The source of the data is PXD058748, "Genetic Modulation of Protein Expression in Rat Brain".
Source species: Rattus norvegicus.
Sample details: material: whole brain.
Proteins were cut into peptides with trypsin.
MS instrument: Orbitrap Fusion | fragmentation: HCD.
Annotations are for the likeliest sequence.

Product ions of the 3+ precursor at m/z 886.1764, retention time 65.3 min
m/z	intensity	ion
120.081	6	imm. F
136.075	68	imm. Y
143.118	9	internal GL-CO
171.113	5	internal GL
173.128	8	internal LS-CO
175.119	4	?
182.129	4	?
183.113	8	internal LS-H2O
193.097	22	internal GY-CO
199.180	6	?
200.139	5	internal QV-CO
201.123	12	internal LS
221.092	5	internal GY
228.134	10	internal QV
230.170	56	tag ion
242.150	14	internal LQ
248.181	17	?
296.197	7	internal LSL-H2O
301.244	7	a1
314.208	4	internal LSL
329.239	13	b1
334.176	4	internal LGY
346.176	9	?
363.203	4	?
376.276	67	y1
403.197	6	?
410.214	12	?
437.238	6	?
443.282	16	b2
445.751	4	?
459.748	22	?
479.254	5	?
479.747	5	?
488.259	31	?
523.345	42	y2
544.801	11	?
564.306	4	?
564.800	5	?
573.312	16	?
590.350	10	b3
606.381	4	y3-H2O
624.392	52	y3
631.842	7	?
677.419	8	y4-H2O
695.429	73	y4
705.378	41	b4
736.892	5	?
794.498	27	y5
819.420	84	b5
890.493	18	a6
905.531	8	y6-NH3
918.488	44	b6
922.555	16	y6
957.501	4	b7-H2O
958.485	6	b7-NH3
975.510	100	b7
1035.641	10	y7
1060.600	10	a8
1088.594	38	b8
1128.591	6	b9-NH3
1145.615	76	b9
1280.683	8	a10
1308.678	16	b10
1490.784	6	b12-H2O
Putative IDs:
- [+229.1629]-VNFDNVGLGYLSLLQVATFK[+229.1629], probability 99%
Formula: C119[13C]8H200N26[15N]2O33; Calculated monoisotopic mass: 2655.5042 Da; Mass error: +1.2 ppm; Explained intensity: 85%; Bond coverage: 17 of 19; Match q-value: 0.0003; Order not fixed by the main ion series: L11-L13